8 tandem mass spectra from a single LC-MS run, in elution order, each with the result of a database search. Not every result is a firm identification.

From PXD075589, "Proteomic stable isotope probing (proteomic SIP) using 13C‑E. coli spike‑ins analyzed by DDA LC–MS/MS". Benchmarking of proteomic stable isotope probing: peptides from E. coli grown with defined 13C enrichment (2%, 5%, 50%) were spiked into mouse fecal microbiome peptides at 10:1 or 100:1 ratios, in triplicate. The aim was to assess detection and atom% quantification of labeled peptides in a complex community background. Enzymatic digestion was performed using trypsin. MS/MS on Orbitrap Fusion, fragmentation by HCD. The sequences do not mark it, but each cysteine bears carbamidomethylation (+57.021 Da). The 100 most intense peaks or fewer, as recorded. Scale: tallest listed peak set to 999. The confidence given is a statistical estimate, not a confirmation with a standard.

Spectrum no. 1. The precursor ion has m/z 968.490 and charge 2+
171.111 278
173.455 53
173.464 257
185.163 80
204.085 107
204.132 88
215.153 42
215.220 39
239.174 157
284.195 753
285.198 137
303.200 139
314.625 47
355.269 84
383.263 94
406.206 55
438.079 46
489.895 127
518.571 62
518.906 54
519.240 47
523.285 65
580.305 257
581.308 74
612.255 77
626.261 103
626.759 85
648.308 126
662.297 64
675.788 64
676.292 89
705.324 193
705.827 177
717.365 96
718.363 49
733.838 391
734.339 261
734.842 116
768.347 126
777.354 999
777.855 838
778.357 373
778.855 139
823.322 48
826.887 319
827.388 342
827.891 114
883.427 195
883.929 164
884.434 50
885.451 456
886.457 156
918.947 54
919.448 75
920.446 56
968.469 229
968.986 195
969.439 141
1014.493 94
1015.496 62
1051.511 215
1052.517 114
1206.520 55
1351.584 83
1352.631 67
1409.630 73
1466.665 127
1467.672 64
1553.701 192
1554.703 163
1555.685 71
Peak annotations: nothing assigned
Matches: no reliable match

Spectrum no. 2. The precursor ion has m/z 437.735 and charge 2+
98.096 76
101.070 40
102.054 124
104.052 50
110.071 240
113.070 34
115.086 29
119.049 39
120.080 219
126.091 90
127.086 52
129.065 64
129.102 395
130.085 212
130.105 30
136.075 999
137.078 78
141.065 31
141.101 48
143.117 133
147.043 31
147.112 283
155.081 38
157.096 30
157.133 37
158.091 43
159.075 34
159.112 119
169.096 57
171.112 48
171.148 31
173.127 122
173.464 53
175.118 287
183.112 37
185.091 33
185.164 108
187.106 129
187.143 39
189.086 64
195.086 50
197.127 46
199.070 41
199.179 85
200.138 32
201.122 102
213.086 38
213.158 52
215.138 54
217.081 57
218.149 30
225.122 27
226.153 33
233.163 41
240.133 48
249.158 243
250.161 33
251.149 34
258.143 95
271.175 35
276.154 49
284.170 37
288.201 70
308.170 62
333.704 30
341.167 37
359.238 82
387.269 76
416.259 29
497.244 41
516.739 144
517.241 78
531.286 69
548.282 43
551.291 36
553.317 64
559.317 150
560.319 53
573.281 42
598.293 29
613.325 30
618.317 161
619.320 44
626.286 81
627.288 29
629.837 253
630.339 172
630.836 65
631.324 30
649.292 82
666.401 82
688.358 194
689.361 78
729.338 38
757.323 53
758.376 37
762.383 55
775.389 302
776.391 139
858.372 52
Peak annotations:
ion	m/z
imm. E	102.054
y1-17	158.091
a2	159.112
b2-18	169.096
y1	175.118
b2	187.106
y2-17	271.175
y2	288.201
y3	387.269
y5	559.317
y5 13C	560.319
y6	688.358
y6 13C	689.361
y7	775.389
y7 13C	776.391
Matches:
#1 VSEDGVIR (prob. 90%)
Molecular formula: C36H63N11O14 | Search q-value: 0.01

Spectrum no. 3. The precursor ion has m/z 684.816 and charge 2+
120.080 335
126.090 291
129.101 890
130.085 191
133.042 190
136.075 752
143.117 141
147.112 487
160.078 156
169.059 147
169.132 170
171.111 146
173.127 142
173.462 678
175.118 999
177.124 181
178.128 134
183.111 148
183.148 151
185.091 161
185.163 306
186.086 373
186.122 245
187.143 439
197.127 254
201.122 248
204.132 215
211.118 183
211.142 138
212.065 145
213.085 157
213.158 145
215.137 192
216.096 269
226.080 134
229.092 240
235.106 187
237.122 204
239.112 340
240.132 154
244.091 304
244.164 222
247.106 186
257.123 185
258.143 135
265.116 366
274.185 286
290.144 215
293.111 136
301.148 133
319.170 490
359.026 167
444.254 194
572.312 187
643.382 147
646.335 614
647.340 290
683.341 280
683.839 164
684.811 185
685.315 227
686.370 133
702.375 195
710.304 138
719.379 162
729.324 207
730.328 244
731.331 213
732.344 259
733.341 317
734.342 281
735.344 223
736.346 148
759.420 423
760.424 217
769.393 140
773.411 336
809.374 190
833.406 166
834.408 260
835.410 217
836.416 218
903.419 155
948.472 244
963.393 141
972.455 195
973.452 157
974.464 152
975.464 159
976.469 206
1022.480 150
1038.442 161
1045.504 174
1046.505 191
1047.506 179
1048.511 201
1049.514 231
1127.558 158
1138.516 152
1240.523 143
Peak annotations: nothing assigned
Matches: no confident match

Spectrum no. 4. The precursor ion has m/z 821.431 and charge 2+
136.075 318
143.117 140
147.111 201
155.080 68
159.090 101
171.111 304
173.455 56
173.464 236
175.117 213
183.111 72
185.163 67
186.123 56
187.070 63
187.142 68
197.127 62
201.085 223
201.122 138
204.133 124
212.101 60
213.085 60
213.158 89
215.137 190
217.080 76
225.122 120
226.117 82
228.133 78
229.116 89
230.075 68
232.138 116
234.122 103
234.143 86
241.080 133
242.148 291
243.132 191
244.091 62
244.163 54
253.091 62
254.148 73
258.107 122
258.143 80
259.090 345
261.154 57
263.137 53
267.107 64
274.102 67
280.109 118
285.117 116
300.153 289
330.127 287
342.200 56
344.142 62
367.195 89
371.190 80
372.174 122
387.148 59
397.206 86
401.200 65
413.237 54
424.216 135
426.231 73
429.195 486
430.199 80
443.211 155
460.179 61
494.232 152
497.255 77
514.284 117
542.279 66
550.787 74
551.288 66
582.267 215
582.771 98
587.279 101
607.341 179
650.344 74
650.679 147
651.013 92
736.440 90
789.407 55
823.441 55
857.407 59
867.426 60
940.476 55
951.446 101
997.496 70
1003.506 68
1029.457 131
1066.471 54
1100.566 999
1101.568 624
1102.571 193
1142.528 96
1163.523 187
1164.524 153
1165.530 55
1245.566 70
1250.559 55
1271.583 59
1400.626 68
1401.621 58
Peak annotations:
ion	m/z
y1	147.111
a2	217.080
y2	261.154
a4	401.200
b4	429.195
b4 13C	430.199
a5	514.284
b5	542.279
y10^2	550.787
y10^2 13C	551.288
y9	1003.506
y10	1100.566
y10 13C	1101.568
y10 13C2	1102.571
Matches:
#1 EDLALPGELQPFANK (prob. 30%)
#2 ELDALPGELQPFANK (prob. 5%)
The peaks leave doubt about the order of one residue pair.
Probably co-isolated: IQEELGDAAQYGYGK (2+, m/z 821.39): y2 204.133, b2 242.148, y3 367.195, b3 371.190, y4 424.216, y5 587.279, y8 857.407, y10 1029.457, y12 1271.583, y13 1400.626

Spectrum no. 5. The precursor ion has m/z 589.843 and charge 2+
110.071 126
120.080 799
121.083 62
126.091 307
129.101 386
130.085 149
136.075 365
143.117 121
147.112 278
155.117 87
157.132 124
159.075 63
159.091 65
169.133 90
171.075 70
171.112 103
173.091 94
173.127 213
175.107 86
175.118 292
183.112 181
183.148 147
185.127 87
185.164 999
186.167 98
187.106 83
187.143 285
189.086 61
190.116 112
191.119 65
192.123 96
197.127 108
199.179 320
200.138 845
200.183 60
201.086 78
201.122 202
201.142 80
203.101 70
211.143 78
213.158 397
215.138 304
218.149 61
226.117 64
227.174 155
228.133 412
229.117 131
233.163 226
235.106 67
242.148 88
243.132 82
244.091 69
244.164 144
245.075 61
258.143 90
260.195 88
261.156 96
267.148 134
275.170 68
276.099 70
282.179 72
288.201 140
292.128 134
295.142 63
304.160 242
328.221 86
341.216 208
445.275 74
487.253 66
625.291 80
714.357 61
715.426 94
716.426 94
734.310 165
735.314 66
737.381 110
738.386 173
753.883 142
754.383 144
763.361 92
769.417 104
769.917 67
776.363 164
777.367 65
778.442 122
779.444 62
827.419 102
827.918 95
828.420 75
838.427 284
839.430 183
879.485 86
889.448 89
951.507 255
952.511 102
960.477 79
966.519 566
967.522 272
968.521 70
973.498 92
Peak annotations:
ion	m/z
y1-18	129.101
y1-17	130.085
imm. Y	136.075
y1	147.112
a2	185.164
a2 13C	186.167
y2-18	200.138
y2-17	201.122
b2	213.158
y2	218.149
b3-18	282.179
NLL internal	341.216
y7	778.442
y7 13C	779.444
y8	879.485
y9	966.519
y9 13C	967.522
y9 13C2	968.521
Matches:
#1 LVSTGYNLLAK (prob. 80%)

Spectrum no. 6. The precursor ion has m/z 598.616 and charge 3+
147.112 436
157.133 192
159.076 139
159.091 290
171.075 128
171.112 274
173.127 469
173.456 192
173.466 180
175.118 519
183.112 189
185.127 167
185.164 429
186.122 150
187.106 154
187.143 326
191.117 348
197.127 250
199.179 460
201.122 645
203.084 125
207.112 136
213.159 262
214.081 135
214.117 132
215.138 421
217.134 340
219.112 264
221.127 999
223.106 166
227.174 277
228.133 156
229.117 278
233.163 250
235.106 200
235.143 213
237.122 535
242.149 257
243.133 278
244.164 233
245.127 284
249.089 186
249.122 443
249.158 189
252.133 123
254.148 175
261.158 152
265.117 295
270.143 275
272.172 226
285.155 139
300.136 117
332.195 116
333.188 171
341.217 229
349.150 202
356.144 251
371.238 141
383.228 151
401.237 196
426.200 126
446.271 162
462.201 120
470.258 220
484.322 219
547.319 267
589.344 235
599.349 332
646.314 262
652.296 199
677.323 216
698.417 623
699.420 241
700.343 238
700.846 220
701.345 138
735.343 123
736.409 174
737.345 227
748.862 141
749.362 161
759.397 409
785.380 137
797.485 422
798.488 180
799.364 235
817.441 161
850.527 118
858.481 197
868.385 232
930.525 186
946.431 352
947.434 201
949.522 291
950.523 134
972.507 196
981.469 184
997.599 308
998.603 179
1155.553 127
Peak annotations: nothing assigned
Matches: unidentified

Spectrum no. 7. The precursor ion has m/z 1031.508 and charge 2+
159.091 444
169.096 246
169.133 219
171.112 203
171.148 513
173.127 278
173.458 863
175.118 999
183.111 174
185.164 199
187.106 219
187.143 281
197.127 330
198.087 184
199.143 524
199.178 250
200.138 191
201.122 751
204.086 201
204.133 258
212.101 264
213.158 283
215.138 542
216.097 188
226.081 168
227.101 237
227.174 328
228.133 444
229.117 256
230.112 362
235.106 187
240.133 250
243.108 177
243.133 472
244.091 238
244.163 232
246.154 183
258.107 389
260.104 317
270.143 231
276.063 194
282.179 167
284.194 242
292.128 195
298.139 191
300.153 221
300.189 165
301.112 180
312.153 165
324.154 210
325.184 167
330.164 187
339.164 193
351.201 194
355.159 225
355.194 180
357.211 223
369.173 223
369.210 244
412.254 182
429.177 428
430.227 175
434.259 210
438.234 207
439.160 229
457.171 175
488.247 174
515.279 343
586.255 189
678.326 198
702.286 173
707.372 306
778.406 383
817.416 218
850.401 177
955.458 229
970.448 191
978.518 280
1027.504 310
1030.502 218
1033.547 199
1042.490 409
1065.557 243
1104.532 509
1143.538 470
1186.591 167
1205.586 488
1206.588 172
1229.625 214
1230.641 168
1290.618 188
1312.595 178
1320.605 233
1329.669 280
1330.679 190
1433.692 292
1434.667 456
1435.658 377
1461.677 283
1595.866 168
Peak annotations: nothing assigned
Matches: unassigned

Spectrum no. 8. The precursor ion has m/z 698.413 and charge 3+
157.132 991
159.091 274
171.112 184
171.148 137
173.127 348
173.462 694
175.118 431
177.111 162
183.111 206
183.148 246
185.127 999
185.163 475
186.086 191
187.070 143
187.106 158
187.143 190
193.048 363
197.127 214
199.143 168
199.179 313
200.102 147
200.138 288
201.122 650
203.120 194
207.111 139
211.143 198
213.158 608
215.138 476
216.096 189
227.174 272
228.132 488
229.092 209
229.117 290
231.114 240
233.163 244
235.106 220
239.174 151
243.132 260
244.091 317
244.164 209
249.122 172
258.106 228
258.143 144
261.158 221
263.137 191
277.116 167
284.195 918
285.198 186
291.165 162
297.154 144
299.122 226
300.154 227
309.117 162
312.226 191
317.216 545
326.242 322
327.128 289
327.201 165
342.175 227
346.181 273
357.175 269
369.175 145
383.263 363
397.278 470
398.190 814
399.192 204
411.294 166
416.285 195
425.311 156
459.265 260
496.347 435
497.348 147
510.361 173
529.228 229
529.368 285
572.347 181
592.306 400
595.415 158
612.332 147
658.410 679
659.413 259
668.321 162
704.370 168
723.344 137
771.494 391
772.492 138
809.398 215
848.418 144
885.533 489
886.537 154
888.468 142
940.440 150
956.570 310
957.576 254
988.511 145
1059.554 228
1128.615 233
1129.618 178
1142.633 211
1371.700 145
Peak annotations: nothing assigned
Matches: none found